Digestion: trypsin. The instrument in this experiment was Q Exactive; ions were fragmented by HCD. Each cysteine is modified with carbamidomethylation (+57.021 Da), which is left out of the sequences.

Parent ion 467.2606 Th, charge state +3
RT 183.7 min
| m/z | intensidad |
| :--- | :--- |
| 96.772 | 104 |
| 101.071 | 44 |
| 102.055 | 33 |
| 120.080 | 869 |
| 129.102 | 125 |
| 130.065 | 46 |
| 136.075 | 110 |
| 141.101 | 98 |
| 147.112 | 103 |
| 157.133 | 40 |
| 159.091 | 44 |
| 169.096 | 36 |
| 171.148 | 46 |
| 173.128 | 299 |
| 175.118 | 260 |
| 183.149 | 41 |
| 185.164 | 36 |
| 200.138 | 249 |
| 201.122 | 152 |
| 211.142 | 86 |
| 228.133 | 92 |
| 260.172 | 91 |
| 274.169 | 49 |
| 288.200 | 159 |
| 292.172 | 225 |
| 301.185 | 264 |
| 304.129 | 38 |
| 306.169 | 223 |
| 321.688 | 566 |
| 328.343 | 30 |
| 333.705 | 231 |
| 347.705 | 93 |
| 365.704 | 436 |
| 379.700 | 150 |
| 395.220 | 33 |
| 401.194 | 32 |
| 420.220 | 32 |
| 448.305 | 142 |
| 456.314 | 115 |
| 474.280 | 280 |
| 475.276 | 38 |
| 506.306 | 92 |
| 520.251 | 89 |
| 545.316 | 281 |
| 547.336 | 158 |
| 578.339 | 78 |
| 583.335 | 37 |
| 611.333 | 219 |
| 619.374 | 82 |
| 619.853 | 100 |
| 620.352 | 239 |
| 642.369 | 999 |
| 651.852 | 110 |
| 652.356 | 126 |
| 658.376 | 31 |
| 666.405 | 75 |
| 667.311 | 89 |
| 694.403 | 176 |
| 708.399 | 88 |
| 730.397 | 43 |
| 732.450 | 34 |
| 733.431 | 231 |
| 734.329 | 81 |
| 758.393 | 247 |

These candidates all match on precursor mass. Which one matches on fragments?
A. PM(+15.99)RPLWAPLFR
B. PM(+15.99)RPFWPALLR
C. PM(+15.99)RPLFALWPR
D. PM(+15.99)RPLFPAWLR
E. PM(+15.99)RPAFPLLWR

Chosen: D (PM(+15.99)RPLFPAWLR).

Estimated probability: 98%
Annotation: y1 = 175.118, y2 = 288.200, y3 = 474.280, y4 = 545.316, y5 = 642.369, y5++ = 321.688, y6++ = 395.220, y9++ = 578.339, y10++ = 651.852, b3 = 401.194, b5 = 611.333, b5++ = 306.169, b6 = 758.393, b6++ = 379.700, y10-CH4SO++ = 619.853, b6-CH4SO = 694.403, a5 = 583.335, a6 = 730.397, int(PA-CO) = 141.101, int(PA) = 169.096, int(PL-CO) = 183.149, int(PL) = 211.142, Imm-F = 120.080, Imm-W = 159.091, y10++ isotope = 652.356